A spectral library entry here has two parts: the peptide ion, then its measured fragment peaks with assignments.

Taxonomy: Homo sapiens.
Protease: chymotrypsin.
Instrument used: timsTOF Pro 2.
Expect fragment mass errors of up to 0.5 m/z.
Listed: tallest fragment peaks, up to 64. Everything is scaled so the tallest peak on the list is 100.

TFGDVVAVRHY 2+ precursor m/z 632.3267
221.16 28 a2
222.16 5
249.16 7 b2
250.16 5
302.17 4 y2-NH3
306.18 9 b3
319.17 13 y2
320.15 15
391.23 12
401.21 5
421.20 39 b4
422.20 10 b4 13C
436.22 5
458.24 4 y3-NH3
474.26 9
475.27 23 y3
476.27 13
484.25 9
492.27 15 a5
499.30 5
500.30 4
502.26 13 b5-H2O
505.30 5
508.30 20 y9^2+
520.26 12 b5
521.26 10
525.37 4
542.31 8
542.82 7
550.81 15
559.82 20
573.32 6
574.33 27 y4
574.81 6
575.32 7
581.82 38 y10^2+
582.33 9
601.35 5 b6-H2O
603.30 7
603.82 5
611.33 9
623.34 13 precursor-H2O^2+
623.84 7
624.35 5
624.84 5
645.36 95 y5
646.37 32 y5 13C
663.40 7
690.37 10 b7
697.42 5
727.39 4 y6-NH3
744.43 100 y6
744.47 6
745.43 44
795.46 4
843.49 39 y7
844.49 19 y7 13C
945.52 15 b9
946.52 5 b9 13C
958.50 19 y8
959.51 10 y8 13C
1015.52 91 y9
1016.53 56 y9 13C
1017.53 8
Probability: 99%

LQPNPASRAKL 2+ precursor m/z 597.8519
212.13 4
242.18 10 b2
243.19 2
296.19 3
306.22 4
371.76 10 y7^2+
403.24 3
411.76 10
412.72 4
428.78 4
443.30 5
445.23 3
454.78 3
468.79 5
475.80 6
477.31 100 y9^2+
477.81 56
478.31 14
491.54 3
493.80 3
515.31 2
515.84 3
532.33 10 b5-H2O or b10^2+
532.82 6
533.33 9
541.83 5
542.33 2
543.82 4
558.81 3
565.83 5
574.37 2
574.39 2
574.40 3 y5
580.35 14
580.86 5
584.33 4
589.35 4
611.38 3
613.35 3
622.37 2
629.39 5
645.43 3 y6
646.43 2
660.70 3
670.33 3
685.41 3
702.03 4
725.44 3 y7-NH3
742.47 78 y7
743.48 44 y7 13C
743.51 3
817.36 3
822.46 10
823.48 5
840.47 5
856.50 10 y8
857.51 5 y8 13C
867.48 3
907.98 2
923.53 3
953.55 88 y9
954.55 67 y9 13C
955.56 12
956.56 3
Probability: 99%

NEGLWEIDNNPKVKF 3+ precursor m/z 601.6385
216.14 11 a2
226.12 9 b2-H2O
244.13 34 b2
294.22 10 y2
295.22 13
301.14 27 b3
316.16 8
371.22 10
386.23 15 a4
406.65 9
414.23 9 b4
414.91 13
424.28 9
435.14 9
449.64 9
458.60 9
459.95 10
461.26 9
470.22 17
481.29 18 y8^2+
524.24 11
524.80 11
526.98 9
527.23 10
529.28 9
536.22 11 b9^2+
537.82 10 y9^2+
543.70 9
567.56 13
569.63 9
570.24 11
572.31 10 a5
589.66 18
589.98 9
591.31 9
593.84 12
594.34 10
595.99 17 precursor-H2O^3+
596.32 10
612.84 11
613.87 9
618.42 38 y5
619.42 25
650.86 10
659.80 10
686.87 14
687.37 24
695.26 8
695.38 75 y11^2+
695.88 82
696.39 23
733.46 11
771.93 11
780.43 100 y13^2+
780.92 60
781.93 23
796.44 11
846.49 18 y7
849.93 29
850.43 22
850.94 12
944.49 10
961.50 19 y8
962.50 17
Probability: 99%

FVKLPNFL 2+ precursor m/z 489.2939
229.19 12 b2-H2O
247.18 21 b2
280.21 9
293.22 16
294.20 10
297.88 23
311.28 9
313.28 11
350.25 11
351.25 18
369.28 17
375.26 10 b3
393.25 18 y3
394.24 9
401.26 14
401.27 10
408.29 34
409.78 35
415.78 20
427.27 21
453.31 45
462.25 12
467.29 9
470.33 9 b4-H2O
472.28 11
473.27 26 y4-NH3
475.41 9
480.81 11
523.36 11
528.26 9
552.37 9
558.38 10
569.34 10
580.37 9
583.34 9
584.34 15
585.40 11
596.34 21
603.36 12
603.37 14 y5
614.37 10
652.41 9
654.42 10
673.39 9
682.41 23 b6-NH3
699.39 11
699.43 100 b6
700.44 23 b6 13C
700.50 12
700.66 9
710.41 14
713.38 15
714.43 16 y6-NH3
715.43 22
716.39 14
731.46 63 y6
732.46 27 y6 13C
775.32 14
812.49 11
819.51 11
821.47 10
830.53 13 y7
846.49 14 b7
847.49 9 b7 13C
Probability: 98%